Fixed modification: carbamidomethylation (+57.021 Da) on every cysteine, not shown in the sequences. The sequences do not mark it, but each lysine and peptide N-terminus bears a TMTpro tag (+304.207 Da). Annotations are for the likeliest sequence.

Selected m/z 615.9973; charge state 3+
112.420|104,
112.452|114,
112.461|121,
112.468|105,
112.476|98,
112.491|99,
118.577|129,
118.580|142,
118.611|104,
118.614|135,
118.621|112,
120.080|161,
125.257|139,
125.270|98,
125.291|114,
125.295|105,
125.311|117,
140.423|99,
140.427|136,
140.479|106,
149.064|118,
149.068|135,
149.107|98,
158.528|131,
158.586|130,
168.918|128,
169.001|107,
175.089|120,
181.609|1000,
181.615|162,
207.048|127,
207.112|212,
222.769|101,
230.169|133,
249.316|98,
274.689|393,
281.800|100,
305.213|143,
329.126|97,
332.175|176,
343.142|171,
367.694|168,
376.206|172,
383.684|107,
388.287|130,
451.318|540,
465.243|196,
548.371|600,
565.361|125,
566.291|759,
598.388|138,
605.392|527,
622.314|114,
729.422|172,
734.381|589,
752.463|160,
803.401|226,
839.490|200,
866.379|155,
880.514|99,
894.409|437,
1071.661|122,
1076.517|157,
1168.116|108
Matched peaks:
y1	451.318
y2	548.371
y2++	274.689
y3	605.392
y4	752.463
y5	839.490
b1	465.243
b2	566.291
b4	734.381
b5	894.409
b7-H2O	1076.517
internal PAC	329.126
F immonium	120.080
cleaved tag	305.213
Best candidate: CTPACISFGPK
Probability: 0.99
Mods: only the fixed ones | Molecular formula: C69[13C]14H134N16[15N]4O22S2 | Monoisotopic mass: 1844.9774 Da | Error: -4.0 ppm | Share of listed intensity explained: 41% | Backbone bonds with an ion: 9 of 10 | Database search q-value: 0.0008 | Protein's organism: Homo sapiens | Stretches of unproven order: P3-A4

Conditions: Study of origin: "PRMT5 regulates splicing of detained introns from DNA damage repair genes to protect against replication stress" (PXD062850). In terms of species, the sample is from Homo sapiens. For digestion, trypsin was used. Tandem mass spectra were obtained on Orbitrap Eclipse by means of HCD fragmentation.